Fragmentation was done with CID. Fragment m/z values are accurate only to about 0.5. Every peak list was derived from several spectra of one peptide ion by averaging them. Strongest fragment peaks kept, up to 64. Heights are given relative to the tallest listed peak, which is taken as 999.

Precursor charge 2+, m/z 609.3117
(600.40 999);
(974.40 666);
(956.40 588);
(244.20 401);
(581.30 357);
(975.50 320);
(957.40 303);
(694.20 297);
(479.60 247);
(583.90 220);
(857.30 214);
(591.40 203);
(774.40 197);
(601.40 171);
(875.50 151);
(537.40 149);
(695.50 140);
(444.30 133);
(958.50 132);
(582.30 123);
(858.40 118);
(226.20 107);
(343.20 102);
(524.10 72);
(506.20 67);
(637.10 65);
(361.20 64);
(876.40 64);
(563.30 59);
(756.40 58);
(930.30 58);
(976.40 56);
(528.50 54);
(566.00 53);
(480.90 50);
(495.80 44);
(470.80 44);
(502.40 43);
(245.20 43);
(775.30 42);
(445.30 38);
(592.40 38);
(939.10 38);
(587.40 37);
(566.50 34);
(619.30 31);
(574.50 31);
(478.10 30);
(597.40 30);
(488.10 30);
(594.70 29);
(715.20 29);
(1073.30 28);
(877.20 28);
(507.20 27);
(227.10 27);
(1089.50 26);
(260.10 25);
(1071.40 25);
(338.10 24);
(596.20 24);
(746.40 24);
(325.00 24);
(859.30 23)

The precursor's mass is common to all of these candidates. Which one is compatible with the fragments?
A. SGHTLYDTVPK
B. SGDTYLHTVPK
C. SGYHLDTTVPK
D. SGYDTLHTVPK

Best fit: B
Per candidate, the matched b and y ions number 13 for A, 20 for B, 12 for C and 15 for D.

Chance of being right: 0.99
Ion assignments:
y(2)-H2O 226.20
y(2) 244.20
b(3) 260.10
y(3) 343.20
b(4) 361.20
y(4) 444.30
y(4) iso1 445.30
y(8)²⁺ 479.60
b(5)-H2O 506.20
b(5)-H2O iso1 507.20
b(5) 524.10
y(9)²⁺ 537.40
y(5)-H2O 563.30
y(5) 581.30
y(5) iso1 582.30
parent-H2O²⁺ 600.40
b(6)-H2O 619.30
y(6) 694.20
b(7)-H2O 756.40
b(7) 774.40
b(7) iso1 775.30
b(8)-H2O or y(7) 857.30
b(8) 875.50
b(8) iso1 876.40
b(9)-H2O 956.40
b(9)-H2O iso1 957.40
b(9) 974.40
b(9) iso1 975.50
b(10) 1071.40